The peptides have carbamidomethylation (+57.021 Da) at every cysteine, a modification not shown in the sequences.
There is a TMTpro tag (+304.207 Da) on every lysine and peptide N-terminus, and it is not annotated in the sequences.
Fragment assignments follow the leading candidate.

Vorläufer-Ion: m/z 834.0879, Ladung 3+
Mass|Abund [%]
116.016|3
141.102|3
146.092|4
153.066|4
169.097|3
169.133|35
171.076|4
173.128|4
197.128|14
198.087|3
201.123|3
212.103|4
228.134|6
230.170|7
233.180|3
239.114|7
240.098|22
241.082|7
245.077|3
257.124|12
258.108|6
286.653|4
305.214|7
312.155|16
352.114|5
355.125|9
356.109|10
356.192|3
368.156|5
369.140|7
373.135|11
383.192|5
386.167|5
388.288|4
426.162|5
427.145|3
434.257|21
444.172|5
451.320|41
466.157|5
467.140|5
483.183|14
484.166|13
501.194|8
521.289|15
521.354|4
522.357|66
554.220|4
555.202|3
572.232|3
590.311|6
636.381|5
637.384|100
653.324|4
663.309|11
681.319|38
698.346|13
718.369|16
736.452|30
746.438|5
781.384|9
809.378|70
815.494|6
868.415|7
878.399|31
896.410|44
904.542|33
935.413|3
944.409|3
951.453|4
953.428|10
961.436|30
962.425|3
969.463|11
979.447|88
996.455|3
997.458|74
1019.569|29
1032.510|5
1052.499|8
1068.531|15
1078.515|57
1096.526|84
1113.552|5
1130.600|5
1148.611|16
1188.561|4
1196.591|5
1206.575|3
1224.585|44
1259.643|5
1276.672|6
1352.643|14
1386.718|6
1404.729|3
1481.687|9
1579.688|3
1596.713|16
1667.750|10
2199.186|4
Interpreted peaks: int(AP-28) (141.102), int(AP) (169.097), int(PV-28) (169.133), int(TV-28) (173.128), int(PV) (197.128), int(TV) (201.123), int(VQ) (228.134), int(QE-18) (240.098), int(ED) (245.077), int(QQ) (257.124), int(QE) (258.108), tag ion (305.214), int(PVD) (312.155), int(QED-18) (355.125), int(VQQ) (356.192), int(QQE-18) (368.156), int(QED) (373.135), int(DAPV) (383.192), int(QQE) (386.167), b1 (434.257), int(QEDA) (444.172), y1 (451.320), int(QQED) (501.194), b2 (521.289), y2 (522.357), y3 (637.384), a3 (653.324), b3-18 (663.309), b3 (681.319), y4 (736.452), a4 (781.384), b4 (809.378), y5-18 (815.494), a5 (868.415), b5-18 (878.399), b5 (896.410), y6 (904.542), a6 (969.463), b6-18 (979.447), b6 (997.458), y7 (1019.569), a7 (1068.531), b7-18 (1078.515), b7 (1096.526), y8-18 (1130.600), y8 (1148.611), a8 (1196.591), b8-18 (1206.575), b8 (1224.585), y9-17 (1259.643), y9 (1276.672), b9 (1352.643), y10-18 (1386.718), y10 (1404.729), b10 (1481.687), b11-17 (1579.688), b11 (1596.713), b12 (1667.750)
Peptide: ESCQSTVQQEDAPVDAK
Confidence in the match: 0.99
PTMs: only the fixed ones
Formula: C91[13C]14H172N24[15N]4O39S
Theoretical neutral mass: 2499.2408 Da
Precursor mass error: +0.4 ppm
Matched intensity: 82%
Source protein: RB1-inducible coiled-coil protein 1 (Rb1cc1, D3ZHK4)
Taxon: Rattus norvegicus
Measured neutral mass: 2499.242 Da
Order taken from the database: none

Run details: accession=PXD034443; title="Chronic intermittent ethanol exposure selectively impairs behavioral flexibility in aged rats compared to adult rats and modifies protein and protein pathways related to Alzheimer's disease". Organism(s): Rattus norvegicus. Conditions of this sample: material: hippocampus; time: young adult (8 weeks old at start); tmt mix: ethanol gavage and water gavage rats; fraction: 8. The peptides result from digestion with trypsin. Recorded on Q Exactive HF.